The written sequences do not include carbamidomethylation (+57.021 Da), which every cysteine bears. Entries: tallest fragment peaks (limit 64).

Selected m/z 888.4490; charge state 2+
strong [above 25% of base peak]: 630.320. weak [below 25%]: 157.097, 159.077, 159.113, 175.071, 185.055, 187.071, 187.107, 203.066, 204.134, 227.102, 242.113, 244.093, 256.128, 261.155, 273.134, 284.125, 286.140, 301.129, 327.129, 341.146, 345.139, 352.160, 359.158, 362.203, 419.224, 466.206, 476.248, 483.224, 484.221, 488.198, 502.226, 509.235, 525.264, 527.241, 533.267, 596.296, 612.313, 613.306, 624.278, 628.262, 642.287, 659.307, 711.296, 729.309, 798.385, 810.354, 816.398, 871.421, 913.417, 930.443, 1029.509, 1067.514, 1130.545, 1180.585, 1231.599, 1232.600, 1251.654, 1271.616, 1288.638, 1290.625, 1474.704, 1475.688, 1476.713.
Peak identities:
- y12, 1067.514
- y13, 1180.585
- y14, 1251.654
- b2, 227.102
- b3, 284.125
- b4, 341.146
- b6, 525.264
- b7, 596.296
- a3, 256.128
Leading candidate: PEGGIAAIGSGGAYAQSAAK
Match probability: 55%

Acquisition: Species sampled: Cupriavidus metallidurans CH34. Digestion enzyme: trypsin. The spectra come from Orbitrap Exploris 480, and fragmentation was by HCD.